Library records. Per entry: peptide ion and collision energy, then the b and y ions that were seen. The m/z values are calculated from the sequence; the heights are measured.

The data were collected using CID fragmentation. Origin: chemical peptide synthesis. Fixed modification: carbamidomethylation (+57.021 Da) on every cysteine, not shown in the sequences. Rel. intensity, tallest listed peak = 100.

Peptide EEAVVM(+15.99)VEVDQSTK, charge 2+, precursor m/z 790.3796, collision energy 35
248.160 : 1 <y(2)>
259.092 : 3 <b(2)>
330.130 : 8 <b(3)>
335.193 : 9 <y(3)>
429.198 : 12 <b(4)>
453.232 : 1 <y(8)^2+>
463.251 : 10 <y(4)>
526.750 : 2 <y(9)^2+>
528.266 : 9 <b(5)>
576.284 : 23 <y(10)^2+>
578.278 : 40 <y(5)>
625.818 : 9 <y(11)^2+>
661.337 : 18 <y(12)^2+>
675.302 : 14 <b(6)>
677.346 : 29 <y(6)>
774.370 : 20 <b(7)>
806.389 : 63 <y(7)>
903.413 : 9 <b(8)>
905.457 : 52 <y(8)>
1002.481 : 14 <b(9)>
1052.493 : 100 <y(9)>
1117.508 : 7 <b(10)>
1151.561 : 97 <y(10)>
1245.567 : 7 <b(11)>
1250.630 : 14 <y(11)>
1321.667 : 7 <y(12)>
1332.599 : 2 <b(12)>
1433.646 : 2 <b(13)>
1450.709 : 1 <y(13)>

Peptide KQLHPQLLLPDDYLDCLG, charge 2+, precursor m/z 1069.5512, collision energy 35
349.154 : 1 <y(3)>
370.245 : 1 <b(3)>
464.181 : 2 <y(4)>
507.304 : 16 <b(4)>
536.337 : 1 <b(9)^2+>
577.265 : 2 <y(5)>
604.357 : 4 <b(5)>
642.377 : 1 <b(11)^2+>
699.891 : 3 <b(12)^2+>
732.415 : 4 <b(6)>
740.328 : 5 <y(6)>
781.422 : 5 <b(13)^2+>
837.964 : 8 <b(14)^2+>
845.499 : 9 <b(7)>
855.355 : 5 <y(7)>
884.932 : 3 <y(15)^2+>
895.478 : 27 <b(15)^2+>
941.474 : 5 <y(16)^2+>
958.583 : 34 <b(8)>
970.382 : 2 <y(8)>
975.493 : 34 <b(16)^2+>
1005.504 : 17 <y(17)^2+>
1032.035 : 100 <b(17)^2+>
1067.435 : 1 <y(9)>
1071.667 : 6 <b(9)>
1168.720 : 3 <b(10)>
1180.519 : 19 <y(10)>
1283.747 : 16 <b(11)>
1293.603 : 3 <y(11)>
1398.774 : 17 <b(12)>
1406.687 : 2 <y(12)>
1534.746 : 1 <y(13)>
1561.837 : 5 <b(13)>
1631.799 : 21 <y(14)>
1674.921 : 7 <b(14)>
1768.857 : 2 <y(15)>
1789.948 : 7 <b(15)>
1881.942 : 1 <y(16)>
1949.979 : 1 <b(16)>

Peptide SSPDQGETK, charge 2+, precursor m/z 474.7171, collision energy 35
147.113 : 1 <y(1)>
175.071 : 4 <b(2)>
217.616 : 1 <y(4)^2+>
248.160 : 2 <y(2)>
272.124 : 1 <b(3)>
281.645 : 1 <y(5)^2+>
339.159 : 1 <y(6)^2+>
377.203 : 1 <y(3)>
387.151 : 1 <b(4)>
387.685 : 100 <y(7)^2+>
431.201 : 1 <y(8)^2+>
434.225 : 1 <y(4)>
515.210 : 1 <b(5)>
562.283 : 1 <y(5)>
572.231 : 1 <b(6)>
677.310 : 1 <y(6)>
701.274 : 1 <b(7)>
774.363 : 15 <y(7)>
802.321 : 1 <b(8)>
861.395 : 1 <y(8)>

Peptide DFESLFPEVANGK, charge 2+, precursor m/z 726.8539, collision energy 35
204.134 : 1 <y(2)>
263.103 : 4 <b(2)>
309.166 : 1 <y(6)^2+>
318.177 : 3 <y(3)>
357.693 : 1 <y(7)^2+>
389.214 : 6 <y(4)>
392.145 : 6 <b(3)>
431.227 : 1 <y(8)^2+>
479.177 : 5 <b(4)>
488.283 : 3 <y(5)>
531.285 : 1 <y(10)^2+>
592.261 : 31 <b(5)>
595.806 : 6 <y(11)^2+>
617.325 : 1 <y(6)>
669.340 : 1 <y(12)^2+>
714.378 : 99 <y(7)>
739.330 : 27 <b(6)>
836.383 : 1 <b(7)>
861.446 : 100 <y(8)>
965.425 : 2 <b(8)>
974.531 : 9 <y(9)>
1061.563 : 13 <y(10)>
1064.494 : 7 <b(9)>
1135.531 : 5 <b(10)>
1190.605 : 3 <y(11)>
1249.573 : 3 <b(11)>
1306.595 : 1 <b(12)>
1337.674 : 1 <y(12)>

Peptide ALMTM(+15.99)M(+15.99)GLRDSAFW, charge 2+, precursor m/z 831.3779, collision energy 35
316.169 : 1 <b(3)>
352.166 : 36 <y(2)>
417.217 : 3 <b(4)>
423.203 : 4 <y(3)>
476.238 : 2 <y(8)^2+>
510.235 : 5 <y(4)>
519.251 : 1 <b(9)^2+>
549.755 : 1 <y(9)^2+>
564.252 : 3 <b(5)>
576.764 : 10 <b(10)^2+>
620.280 : 14 <b(11)^2+>
623.273 : 7 <y(10)^2+>
625.262 : 6 <y(5)>
655.799 : 44 <b(12)^2+>
673.797 : 10 <y(11)^2+>
711.287 : 14 <b(6)>
729.333 : 100 <b(13)^2+>
739.317 : 33 <y(12)^2+>
768.309 : 8 <b(7)>
781.363 : 35 <y(6)>
795.859 : 10 <y(13)^2+>
881.393 : 13 <b(8)>
894.447 : 3 <y(7)>
951.468 : 9 <y(8)>
1037.494 : 20 <b(9)>
1098.504 : 10 <y(9)>
1152.521 : 12 <b(10)>
1239.553 : 16 <b(11)>
1245.539 : 5 <y(10)>
1310.590 : 95 <b(12)>
1346.587 : 7 <y(11)>
1457.659 : 11 <b(13)>
1477.627 : 1 <y(12)>

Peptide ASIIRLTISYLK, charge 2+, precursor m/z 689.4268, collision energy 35
260.197 : 18 <y(2)>
272.160 : 2 <b(3)>
378.242 : 1 <b(7)^2+>
385.245 : 2 <b(4)>
419.258 : 1 <y(7)^2+>
423.260 : 17 <y(3)>
434.784 : 1 <b(8)^2+>
478.300 : 2 <b(9)^2+>
497.308 : 2 <y(8)^2+>
510.292 : 38 <y(4)>
541.346 : 16 <b(5)>
553.850 : 14 <y(9)^2+>
559.832 : 3 <b(10)^2+>
610.392 : 9 <y(10)^2+>
616.374 : 3 <b(11)^2+>
623.376 : 17 <y(5)>
653.908 : 5 <y(11)^2+>
654.430 : 12 <b(6)>
724.424 : 10 <y(6)>
755.477 : 14 <b(7)>
837.508 : 12 <y(7)>
868.561 : 43 <b(8)>
955.594 : 37 <b(9)>
993.609 : 6 <y(8)>
1106.693 : 6 <y(9)>
1118.657 : 100 <b(10)>
1219.777 : 1 <y(10)>
1231.741 : 89 <b(11)>

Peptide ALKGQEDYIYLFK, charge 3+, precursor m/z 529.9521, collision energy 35
157.115 : 4 <b(3)^2+>
185.128 : 6 <b(2)>
204.136 : 1 <y(3)^2+>
285.668 : 6 <y(4)^2+>
294.181 : 8 <y(2)>
313.223 : 6 <b(3)>
314.177 : 7 <b(6)^2+>
342.210 : 13 <y(5)^2+>
370.245 : 1 <b(4)>
371.690 : 22 <b(7)^2+>
407.265 : 14 <y(3)>
423.742 : 17 <y(6)^2+>
453.222 : 21 <b(8)^2+>
481.255 : 5 <y(7)^2+>
498.303 : 6 <b(5)>
509.764 : 28 <b(9)^2+>
570.329 : 100 <y(4)>
591.295 : 6 <b(10)^2+>
627.346 : 7 <b(6)>
638.316 : 4 <y(10)^2+>
647.838 : 6 <b(11)^2+>
683.413 : 53 <y(5)>
702.364 : 80 <y(11)^2+>
721.372 : 6 <b(12)^2+>
742.373 : 17 <b(7)>
758.906 : 10 <y(12)^2+>
846.476 : 26 <y(6)>
905.436 : 22 <b(8)>
961.503 : 6 <y(7)>
1018.520 : 2 <b(9)>
1090.546 : 1 <y(8)>
1181.584 : 1 <b(10)>
1218.604 : 1 <y(9)>
1294.668 : 1 <b(11)>

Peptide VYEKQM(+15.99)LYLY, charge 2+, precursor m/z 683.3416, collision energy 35
263.139 : 7 <b(2)>
295.165 : 29 <y(2)>
392.182 : 12 <b(3)>
398.189 : 1 <b(6)^2+>
454.731 : 7 <b(7)^2+>
458.229 : 13 <y(3)>
520.277 : 13 <b(4)>
536.263 : 42 <b(8)^2+>
552.276 : 9 <y(8)^2+>
571.313 : 5 <y(4)>
592.805 : 100 <b(9)^2+>
633.807 : 11 <y(9)^2+>
648.335 : 8 <b(5)>
718.348 : 2 <y(5)>
795.371 : 13 <b(6)>
846.407 : 3 <y(6)>
908.455 : 29 <b(7)>
974.502 : 9 <y(7)>
1071.518 : 68 <b(8)>
1103.544 : 14 <y(8)>
1184.602 : 14 <b(9)>
1266.608 : 1 <y(9)>

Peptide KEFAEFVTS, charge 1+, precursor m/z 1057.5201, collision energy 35
306.166 : 1 <y(3)>
405.213 : 3 <b(3)>
453.234 : 1 <y(4)>
476.250 : 3 <b(4)>
582.277 : 1 <y(5)>
605.293 : 15 <b(5)>
653.314 : 1 <y(6)>
752.361 : 23 <b(6)>
800.383 : 2 <y(7)>
851.430 : 100 <b(7)>
929.425 : 1 <y(8)>
952.477 : 62 <b(8)>

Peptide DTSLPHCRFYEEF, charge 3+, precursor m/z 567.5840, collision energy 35
166.086 : 6 <y(1)>
217.082 : 10 <b(2)>
295.129 : 2 <y(2)>
304.114 : 1 <b(3)>
326.158 : 1 <b(6)^2+>
406.174 : 1 <b(7)^2+>
417.198 : 2 <b(4)>
424.171 : 2 <y(3)>
445.706 : 1 <y(6)^2+>
484.224 : 1 <b(8)^2+>
514.251 : 3 <b(5)>
525.721 : 2 <y(7)^2+>
587.235 : 1 <y(4)>
594.251 : 2 <y(8)^2+>
642.777 : 15 <y(9)^2+>
651.310 : 3 <b(6)>
699.319 : 14 <y(10)^2+>
703.812 : 9 <b(11)^2+>
742.835 : 100 <y(11)^2+>
768.333 : 68 <b(12)^2+>
793.359 : 2 <y(12)^2+>
811.340 : 1 <b(7)>
890.404 : 1 <y(6)>
967.441 : 1 <b(8)>
1050.435 : 1 <y(7)>
1114.510 : 1 <b(9)>
1187.494 : 1 <y(8)>
1277.573 : 1 <b(10)>
1284.547 : 1 <y(9)>

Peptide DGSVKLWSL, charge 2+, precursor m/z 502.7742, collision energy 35
173.056 : 10 <b(2)>
219.134 : 60 <y(2)>
244.129 : 1 <b(5)^2+>
260.088 : 18 <b(3)>
359.156 : 18 <b(4)>
373.234 : 2 <y(6)^2+>
393.711 : 3 <b(7)^2+>
405.213 : 21 <y(3)>
416.750 : 13 <y(7)^2+>
437.227 : 20 <b(8)^2+>
487.251 : 8 <b(5)>
518.297 : 11 <y(4)>
600.335 : 23 <b(6)>
646.392 : 78 <y(5)>
745.461 : 43 <y(6)>
786.414 : 100 <b(7)>
832.493 : 11 <y(7)>
873.446 : 76 <b(8)>
889.514 : 1 <y(8)>

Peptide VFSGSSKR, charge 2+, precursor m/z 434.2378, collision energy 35
175.119 : 10 <y(1)>
239.143 : 1 <y(4)^2+>
247.144 : 22 <b(2)>
303.214 : 5 <y(2)>
311.169 : 37 <y(6)^2+>
334.176 : 8 <b(3)>
347.182 : 4 <b(7)^2+>
384.704 : 49 <y(7)^2+>
390.246 : 10 <y(3)>
391.198 : 14 <b(4)>
477.278 : 5 <y(4)>
478.230 : 6 <b(5)>
534.299 : 14 <y(5)>
565.262 : 4 <b(6)>
621.331 : 100 <y(6)>
693.357 : 6 <b(7)>
768.400 : 5 <y(7)>

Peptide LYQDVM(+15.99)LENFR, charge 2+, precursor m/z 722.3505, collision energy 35
277.155 : 11 <b(2)>
322.187 : 20 <y(2)>
405.213 : 12 <b(3)>
413.200 : 1 <y(6)^2+>
436.230 : 44 <y(3)>
462.734 : 1 <y(7)^2+>
520.240 : 14 <b(4)>
520.247 : 14 <y(8)^2+>
565.273 : 42 <y(4)>
584.277 : 100 <y(9)^2+>
619.309 : 27 <b(5)>
665.808 : 21 <y(10)^2+>
678.357 : 39 <y(5)>
766.344 : 16 <b(6)>
825.392 : 86 <y(6)>
879.428 : 19 <b(7)>
924.461 : 25 <y(7)>
1008.471 : 22 <b(8)>
1039.488 : 70 <y(8)>
1122.514 : 14 <b(9)>
1167.546 : 40 <y(9)>
1269.582 : 11 <b(10)>
1330.610 : 1 <y(10)>